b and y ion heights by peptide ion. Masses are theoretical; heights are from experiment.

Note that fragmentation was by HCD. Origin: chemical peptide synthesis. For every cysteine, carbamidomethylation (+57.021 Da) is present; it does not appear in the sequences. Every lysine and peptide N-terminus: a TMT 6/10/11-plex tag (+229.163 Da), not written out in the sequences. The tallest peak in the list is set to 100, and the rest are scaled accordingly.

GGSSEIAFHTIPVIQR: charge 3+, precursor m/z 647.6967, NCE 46
175.119;28 (y1)
287.192;4 (b1)
303.178;5 (y2)
344.213;3 (b2)
416.262;4 (y3)
431.245;9 (b3)
515.330;3 (y4)
518.277;18 (b4)
558.288;1 (b9(2+))
608.812;2 (b10(2+))
612.383;36 (y5)
647.320;100 (b5)
647.885;1 (y11(2+))
725.467;9 (y6)
760.404;37 (b6)
826.515;15 (y7)
831.441;36 (b7)
963.573;4 (y8)
978.509;9 (b8)
1110.642;1 (y9)
1181.679;1 (y10)

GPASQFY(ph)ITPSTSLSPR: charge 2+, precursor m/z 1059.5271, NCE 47
175.119;58 (y1)
272.172;69 (y2)
287.192;100 (b1)
359.204;24 (y3)
384.244;21 (b2)
455.282;54 (b3)
472.288;13 (y4)
542.314;46 (b4)
660.367;7 (y6)
670.372;62 (b5)
747.400;3 (y7)
817.441;36 (b6)
844.452;22 (y8)
945.500;5 (y9)
1058.584;5 (y10)
1060.470;13 (b7)
1173.554;2 (b8)

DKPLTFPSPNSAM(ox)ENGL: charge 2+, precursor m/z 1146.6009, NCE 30
303.166;5 (y3)
345.197;64 (b1)
432.209;6 (y4)
579.244;12 (y5)
672.900;25 (b8(2+))
702.455;47 (b2)
778.448;15 (b10(2+))
821.964;25 (b11(2+))
857.482;39 (b12(2+))
912.592;32 (b4)
931.000;17 (b13(2+))
948.409;42 (y9)
995.521;27 (b14(2+))
1013.640;49 (b5)
1052.543;25 (b15(2+))
1081.054;15 (b16(2+))
1132.494;28 (y11)
1160.708;100 (b6)
1279.562;10 (y12)
1344.793;51 (b8)
1555.888;11 (b10)
1713.958;7 (b12)

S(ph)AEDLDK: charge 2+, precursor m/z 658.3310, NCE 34
376.276;100 (y1)
397.169;18 (b1)
491.303;9 (y2)
604.387;32 (y3)
712.275;13 (b4)
719.414;13 (y4)
848.456;11 (y5)
919.493;12 (y6)
940.386;9 (b6)

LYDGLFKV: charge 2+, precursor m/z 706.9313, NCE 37
343.254;62 (b1)
475.344;25 (y2)
506.318;24 (b2)
621.345;100 (b3)
622.413;23 (y3)
648.392;27 (b7(2+))
678.366;17 (b4)
735.497;7 (y4)
791.450;24 (b5)
792.518;69 (y5)
907.545;21 (y6)
938.518;16 (b6)
1070.608;32 (y7)

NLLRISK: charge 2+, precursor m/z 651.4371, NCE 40
344.213;100 (b1)
363.745;13 (b4(2+))
366.750;6 (y4(2+))
376.276;50 (y1)
423.292;14 (y5(2+))
457.297;93 (b2)
463.308;74 (y2)
463.803;4 (b6(2+))
479.834;24 (y6(2+))
570.381;69 (b3)
576.392;67 (y3)
726.482;49 (b4)
732.493;12 (y4)
839.566;9 (b5)
845.577;15 (y5)
926.598;21 (b6)
958.661;16 (y6)